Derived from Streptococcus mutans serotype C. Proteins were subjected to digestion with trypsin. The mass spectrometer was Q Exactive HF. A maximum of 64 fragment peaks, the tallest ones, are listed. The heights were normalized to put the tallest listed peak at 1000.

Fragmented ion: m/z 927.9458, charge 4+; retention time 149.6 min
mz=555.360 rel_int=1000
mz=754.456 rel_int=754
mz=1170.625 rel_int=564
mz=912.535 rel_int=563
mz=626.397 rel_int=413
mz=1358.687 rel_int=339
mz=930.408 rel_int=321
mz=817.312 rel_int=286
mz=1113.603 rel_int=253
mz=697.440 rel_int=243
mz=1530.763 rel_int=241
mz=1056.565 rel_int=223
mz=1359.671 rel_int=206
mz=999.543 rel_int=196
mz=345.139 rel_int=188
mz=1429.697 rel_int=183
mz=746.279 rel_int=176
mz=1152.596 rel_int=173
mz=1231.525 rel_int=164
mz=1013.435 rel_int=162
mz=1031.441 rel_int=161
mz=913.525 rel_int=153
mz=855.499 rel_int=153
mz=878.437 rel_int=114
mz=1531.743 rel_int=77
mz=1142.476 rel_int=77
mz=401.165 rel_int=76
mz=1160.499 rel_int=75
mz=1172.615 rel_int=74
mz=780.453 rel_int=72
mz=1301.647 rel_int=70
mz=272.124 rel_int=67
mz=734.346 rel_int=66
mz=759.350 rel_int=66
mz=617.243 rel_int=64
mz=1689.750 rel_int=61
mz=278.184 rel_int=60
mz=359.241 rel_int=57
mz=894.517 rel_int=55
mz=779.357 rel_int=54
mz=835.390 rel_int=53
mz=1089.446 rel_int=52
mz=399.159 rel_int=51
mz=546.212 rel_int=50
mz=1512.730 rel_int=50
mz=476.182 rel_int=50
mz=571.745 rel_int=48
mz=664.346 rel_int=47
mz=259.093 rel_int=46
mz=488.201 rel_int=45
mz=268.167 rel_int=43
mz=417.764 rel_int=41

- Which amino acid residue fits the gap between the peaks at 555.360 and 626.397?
  Measured gap 71.037 versus residue mass 71.037: a match to alanine (A).

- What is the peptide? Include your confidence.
  #1 AAEESEEALTEALTGADMVFITAGMGGGSGTGAAPVIAR - 99%

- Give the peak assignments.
  y3	359.241
y5	555.360
y5++	278.184
y6	626.397
y7	697.440
y8	754.456
y9	855.499
y10	912.535
y11	999.543
y12	1056.565
y13	1113.603
y14	1170.625
y15	1301.647
y16	1358.687
y17	1429.697
y18	1530.763
b3	272.124
b4	401.165
b5	488.201
b6	617.243
b7	746.279
b8	817.312
b9	930.408
b10	1031.441
b11	1160.499
b12	1231.525
y10-H2O	894.517
y14-H2O	1152.596
y18-H2O	1512.730
b10-H2O	1013.435
b11-H2O	1142.476
internal EE	259.093
internal APV	268.167
internal TGAD	345.139

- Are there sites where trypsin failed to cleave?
  Zero missed sites.